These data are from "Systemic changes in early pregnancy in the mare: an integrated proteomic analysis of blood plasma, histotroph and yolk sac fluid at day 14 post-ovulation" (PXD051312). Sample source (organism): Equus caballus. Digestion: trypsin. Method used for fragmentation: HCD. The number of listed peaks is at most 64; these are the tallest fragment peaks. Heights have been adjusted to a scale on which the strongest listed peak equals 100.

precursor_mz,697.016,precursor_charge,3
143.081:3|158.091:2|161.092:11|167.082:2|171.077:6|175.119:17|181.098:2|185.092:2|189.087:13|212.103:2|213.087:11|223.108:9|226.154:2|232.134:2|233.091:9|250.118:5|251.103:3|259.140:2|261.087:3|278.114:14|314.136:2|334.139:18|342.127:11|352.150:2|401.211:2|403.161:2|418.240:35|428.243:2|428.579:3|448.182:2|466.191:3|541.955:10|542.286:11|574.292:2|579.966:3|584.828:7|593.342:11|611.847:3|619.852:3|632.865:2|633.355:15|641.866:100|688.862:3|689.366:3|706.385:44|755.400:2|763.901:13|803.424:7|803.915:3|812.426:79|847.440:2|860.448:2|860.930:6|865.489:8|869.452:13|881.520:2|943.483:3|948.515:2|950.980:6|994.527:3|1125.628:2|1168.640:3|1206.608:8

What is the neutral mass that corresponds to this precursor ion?
Evaluating 3 × (m/z − 1.00728) gives 2088.026 Da.

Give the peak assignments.
143.081 -> int. AA, 158.091 -> y1-NH3, 161.092 -> a2, 171.077 -> b2-H2O, 175.119 -> y1, 185.092 -> int. PD-CO, 189.087 -> b2, 212.103 -> int. NP, 213.087 -> int. PD, 223.108 -> int. SY-CO, 226.154 -> int. PK, 233.091 -> int. SY-H2O, 250.118 -> int. YN-CO, 251.103 -> int. SY, 259.140 -> y2-NH3, 278.114 -> int. YN, 334.139 -> b3-H2O, 342.127 -> int. PDE, 352.150 -> b3, 401.211 -> y4-NH3, 418.240 -> y4, 448.182 -> b4-H2O, 466.191 -> b4, 579.966 -> y16 3+, 584.828 -> y11-NH3 2+, 593.342 -> y11 2+, 632.865 -> y12-H2O 2+, 633.355 -> y12-NH3 2+, 641.866 -> y12 2+, 706.385 -> y13 2+, 763.901 -> y14 2+, 803.424 -> y15-H2O 2+, 803.915 -> y15-NH3 2+, 812.426 -> y15 2+, 860.448 -> y16-H2O 2+, 860.930 -> y16-NH3 2+, 869.452 -> y16 2+, 950.980 -> y17 2+, 1168.640 -> y11-NH3

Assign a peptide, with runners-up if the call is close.
  TSYNPDEPPKTGRIDAATR: firm, 99%